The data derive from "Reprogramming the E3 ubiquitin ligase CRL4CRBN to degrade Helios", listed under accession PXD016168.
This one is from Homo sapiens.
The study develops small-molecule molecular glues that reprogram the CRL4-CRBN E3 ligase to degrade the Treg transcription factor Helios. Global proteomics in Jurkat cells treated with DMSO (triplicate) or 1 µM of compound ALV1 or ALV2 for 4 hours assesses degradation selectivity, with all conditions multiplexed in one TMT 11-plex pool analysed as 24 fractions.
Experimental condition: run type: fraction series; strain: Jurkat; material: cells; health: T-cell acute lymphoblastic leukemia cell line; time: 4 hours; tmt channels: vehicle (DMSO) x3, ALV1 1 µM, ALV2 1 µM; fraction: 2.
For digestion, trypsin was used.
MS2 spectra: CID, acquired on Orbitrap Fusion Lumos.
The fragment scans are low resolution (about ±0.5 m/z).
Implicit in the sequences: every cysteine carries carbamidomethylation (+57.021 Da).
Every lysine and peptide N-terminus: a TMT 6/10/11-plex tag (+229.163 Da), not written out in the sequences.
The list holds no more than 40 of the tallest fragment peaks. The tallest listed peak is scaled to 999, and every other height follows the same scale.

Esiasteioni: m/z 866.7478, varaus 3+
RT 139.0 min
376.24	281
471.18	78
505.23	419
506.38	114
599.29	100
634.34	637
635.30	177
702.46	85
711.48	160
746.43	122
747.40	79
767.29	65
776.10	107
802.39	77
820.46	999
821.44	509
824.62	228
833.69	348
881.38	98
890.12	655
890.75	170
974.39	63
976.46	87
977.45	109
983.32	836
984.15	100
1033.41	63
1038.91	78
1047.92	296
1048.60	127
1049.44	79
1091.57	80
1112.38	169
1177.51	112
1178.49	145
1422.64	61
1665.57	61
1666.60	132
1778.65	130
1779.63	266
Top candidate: IQQFDDGGSDEEDIWEEK 99%
Modifications: only the fixed ones | Chemical formula: C107[13C]8H170N24[15N]2O42 | Calculated monoisotopic mass: 2597.2175 Da | Error: +1.6 ppm | Explained intensity: 81% | Backbone bonds with an ion: 11 of 17 | From protein: Serine/threonine-protein phosphatase 6 regulatory subunit 3 (PPP6R3, Q5H9R7) | Location: 609-626 | Protein's organism: Homo sapiens | Neutral mass: 2597.222 Da
Ion assignments:
376.24	281 = y1
471.18	78 = b2
505.23	419 = y2
506.38	114 = y2+i
599.29	100 = b3
634.34	637 = y3
635.30	177 = y3+i
702.46	85 = b11-H2O²⁺ or y9-H2O²⁺
711.48	160 = y9²⁺ or b11²⁺
746.43	122 = b4
747.40	79 = ?
767.29	65 = ?
776.10	107 = b12²⁺
802.39	77 = y4-H2O
820.46	999 = y4
821.44	509 = y4+i
824.62	228 = ?
833.69	348 = b13²⁺
881.38	98 = b14-H2O²⁺ or b14-NH3²⁺
890.12	655 = b14²⁺
890.75	170 = ?
974.39	63 = ?
976.46	87 = b6
977.45	109 = ?
983.32	836 = b15²⁺
984.15	100 = ?
1033.41	63 = b7
1038.91	78 = ?
1047.92	296 = b16²⁺
1048.60	127 = y6
1049.44	79 = y6+i
1091.57	80 = ?
1112.38	169 = b17²⁺
1177.51	112 = y7 or b9
1178.49	145 = ?
1422.64	61 = ?
1665.57	61 = b13
1666.60	132 = ?
1778.65	130 = b14
1779.63	266 = ?